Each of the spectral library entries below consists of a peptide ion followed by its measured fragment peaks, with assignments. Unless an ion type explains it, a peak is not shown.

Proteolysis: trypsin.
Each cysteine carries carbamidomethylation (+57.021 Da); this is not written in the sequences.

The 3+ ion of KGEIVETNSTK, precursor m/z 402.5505
m/z 428.250 intensiteit 999 b4, m/z 84.081 intensiteit 850 immonium K-NH3, m/z 102.055 intensiteit 492 immonium E, m/z 679.325 intensiteit 460 y6,
m/z 129.102 intensiteit 449 y1-H2O, m/z 86.096 intensiteit 384 immonium L/I, m/z 550.282 intensiteit 352 y5, m/z 400.256 intensiteit 321 a4,
m/z 527.320 intensiteit 305 b5, m/z 661.316 intensiteit 279 y6-H2O, m/z 84.044 intensiteit 257 immonium E-H2O, m/z 147.113 intensiteit 253 y1,
m/z 315.166 intensiteit 222 b3, m/z 335.192 intensiteit 215 y3, m/z 449.235 intensiteit 194 y4, m/z 248.161 intensiteit 180 y2,
m/z 499.324 intensiteit 161 a5, m/z 130.086 intensiteit 143 y1-NH3, m/z 410.238 intensiteit 115 b4-H2O, m/z 186.124 intensiteit 94 b2,
m/z 300.155 intensiteit 88 internal GEI, m/z 297.155 intensiteit 79 b3-H2O, m/z 87.055 intensiteit 74 immonium N, m/z 432.208 intensiteit 70 y4-NH3
Certainty: 99%